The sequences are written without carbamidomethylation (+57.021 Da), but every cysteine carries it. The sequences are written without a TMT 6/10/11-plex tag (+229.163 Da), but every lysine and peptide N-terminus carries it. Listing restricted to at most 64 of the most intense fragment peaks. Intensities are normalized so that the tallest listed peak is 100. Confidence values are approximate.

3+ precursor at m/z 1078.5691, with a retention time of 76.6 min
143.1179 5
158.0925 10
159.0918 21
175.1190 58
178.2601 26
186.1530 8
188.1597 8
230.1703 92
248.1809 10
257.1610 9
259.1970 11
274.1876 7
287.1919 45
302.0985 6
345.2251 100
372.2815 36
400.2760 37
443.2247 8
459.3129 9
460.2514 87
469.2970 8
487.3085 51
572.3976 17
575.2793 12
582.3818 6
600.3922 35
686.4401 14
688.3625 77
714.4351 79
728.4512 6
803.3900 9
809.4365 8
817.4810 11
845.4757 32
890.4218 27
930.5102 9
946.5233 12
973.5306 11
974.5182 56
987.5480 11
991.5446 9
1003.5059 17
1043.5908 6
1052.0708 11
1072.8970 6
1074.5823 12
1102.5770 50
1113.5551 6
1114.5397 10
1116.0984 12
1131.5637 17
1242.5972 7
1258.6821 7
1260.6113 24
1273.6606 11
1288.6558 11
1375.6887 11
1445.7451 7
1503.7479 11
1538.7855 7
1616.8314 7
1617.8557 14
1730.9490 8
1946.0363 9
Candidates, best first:
1. GISLNMEQWSQLKEQISDIDDAVR [99%]
Error: +1.6 ppm; Share of listed intensity explained: 93%; Bonds covered: 23 of 23; Neutral mass: 3232.685 Da
Peak assignments: y1-NH3 = 158.0925, immonium W = 159.0918, y1 = 175.1190, cleaved tag = 230.1703, y2-NH3 = 257.1610, a1 = 259.1970, y2 = 274.1876, b1 = 287.1919, internal DDA = 302.0985, y3 = 345.2251, a2 = 372.2815, b2 = 400.2760, y4-NH3 = 443.2247, a3 = 459.3129, y4 = 460.2514, b3-H2O = 469.2970, b3 = 487.3085, a4 = 572.3976, y5 = 575.2793, b4-H2O = 582.3818, b4 = 600.3922, a5 = 686.4401, y6 = 688.3625, b5 = 714.4351, internal QLKE = 728.4512, y7 = 803.3900, y12^2 = 809.4365, a6 = 817.4810, b6 = 845.4757, y8 = 890.4218, a7 = 946.5233, y15^2 = 973.5306, b7 = 974.5182, b13^2 = 987.5480, y9 = 1003.5059, b14^2 = 1052.0708, precursor-NH3^3 = 1072.8970, a8 = 1074.5823, b8 = 1102.5770, y10-H2O = 1113.5551, y10-NH3 = 1114.5397, b15^2 = 1116.0984, y10 = 1131.5637, y11-H2O = 1242.5972, y11 = 1260.6113, b18^2 = 1273.6606, b9 = 1288.6558, b10 = 1375.6887, b11 = 1503.7479, b12 = 1616.8314, y12 = 1617.8557, y13 = 1730.9490, y15 = 1946.0363

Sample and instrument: Source organism: Cricetulus griseus. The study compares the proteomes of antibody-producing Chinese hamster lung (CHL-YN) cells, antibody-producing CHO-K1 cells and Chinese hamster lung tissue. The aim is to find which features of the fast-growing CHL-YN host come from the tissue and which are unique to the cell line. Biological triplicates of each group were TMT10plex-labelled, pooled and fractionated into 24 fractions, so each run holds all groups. Conditions of this sample: tmt channels: CHO-K1-IgG cells, CHL-YN-IgG cells, lung tissue (triplicates); fraction: 12. Proteins were cut into peptides with trypsin. MS/MS on Orbitrap Fusion Lumos, fragmentation by HCD.